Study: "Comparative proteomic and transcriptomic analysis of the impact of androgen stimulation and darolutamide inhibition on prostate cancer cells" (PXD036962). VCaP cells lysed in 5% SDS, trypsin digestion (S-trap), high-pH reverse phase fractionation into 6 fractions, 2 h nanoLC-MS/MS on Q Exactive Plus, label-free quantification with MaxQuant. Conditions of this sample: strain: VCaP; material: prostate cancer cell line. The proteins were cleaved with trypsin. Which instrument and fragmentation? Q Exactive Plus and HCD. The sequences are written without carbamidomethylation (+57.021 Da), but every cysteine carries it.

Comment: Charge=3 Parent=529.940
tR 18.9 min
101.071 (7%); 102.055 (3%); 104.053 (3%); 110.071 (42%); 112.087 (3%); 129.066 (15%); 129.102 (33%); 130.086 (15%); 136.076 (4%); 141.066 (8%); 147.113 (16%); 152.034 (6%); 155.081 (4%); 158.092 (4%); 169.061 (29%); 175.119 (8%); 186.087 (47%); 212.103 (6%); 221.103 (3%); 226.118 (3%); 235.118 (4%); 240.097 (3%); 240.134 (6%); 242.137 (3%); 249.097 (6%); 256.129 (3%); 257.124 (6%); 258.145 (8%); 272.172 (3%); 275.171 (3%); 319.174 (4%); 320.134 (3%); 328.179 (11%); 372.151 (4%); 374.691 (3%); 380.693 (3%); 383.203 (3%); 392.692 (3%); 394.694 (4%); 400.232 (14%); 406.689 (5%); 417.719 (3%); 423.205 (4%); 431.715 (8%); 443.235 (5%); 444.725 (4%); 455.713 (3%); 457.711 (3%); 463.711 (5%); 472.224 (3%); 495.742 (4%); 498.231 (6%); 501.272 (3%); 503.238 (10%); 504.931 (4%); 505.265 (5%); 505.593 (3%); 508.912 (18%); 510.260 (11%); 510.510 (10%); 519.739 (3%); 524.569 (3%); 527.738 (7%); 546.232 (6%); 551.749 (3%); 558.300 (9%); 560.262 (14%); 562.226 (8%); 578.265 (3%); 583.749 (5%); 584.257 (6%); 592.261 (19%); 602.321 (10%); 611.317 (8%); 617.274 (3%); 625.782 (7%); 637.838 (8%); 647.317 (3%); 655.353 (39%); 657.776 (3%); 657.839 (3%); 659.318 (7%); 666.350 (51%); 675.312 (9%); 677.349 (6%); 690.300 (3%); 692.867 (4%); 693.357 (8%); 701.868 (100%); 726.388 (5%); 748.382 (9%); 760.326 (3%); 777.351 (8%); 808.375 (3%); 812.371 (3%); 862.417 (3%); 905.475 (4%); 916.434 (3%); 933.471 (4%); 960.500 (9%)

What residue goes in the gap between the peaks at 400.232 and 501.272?
It works out to 101.040, which fits threonine (T) (residue mass 101.048).

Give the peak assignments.
ion	m/z
y1 +R	175.12
y4 +PAG	400.23
y5 +T	501.27
y6 +G	558.30
y7 +P	655.35
y7^2+	328.18
y8 +A	726.39
y10 +PH	960.50
y12^2+ +SR	602.32
y13^2+ +A	637.84
y14^2+ +G	666.35
y15^2+ +A	701.87
b2 +GQ	186.09
b3 +A	257.12
b9^2+	431.72
b10 +A	933.47
y4-NH3	383.20
y5-H2O^2+	242.14
y7-H2O^2+	319.17
y14-NH3^2+	657.84
y15-H2O^2+	692.87
y15-NH3^2+	693.36
b2-NH3	169.06
b3-NH3	240.10
b9-NH3^2+	423.21
b10-NH3	916.43
a2	158.09
a10	905.48
int AG	129.07
int PG	155.08
int APG	226.12
int PH	235.12
int PGT	256.13
Q immonium	101.07
H immonium	110.07
R-NH3 immonium	112.09

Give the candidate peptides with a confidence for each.
GQAGASRPHAPGTPAGR, almost certain

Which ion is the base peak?
The signal at m/z 701.868 corresponds to y15^2+, namely the last 15 residues (AGASRPHAPGTPAGR), charge 2+.

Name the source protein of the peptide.
Isoform 2 of ATP-dependent RNA helicase DDX54 (DDX54, Q8TDD1-2), residues 803 to 819.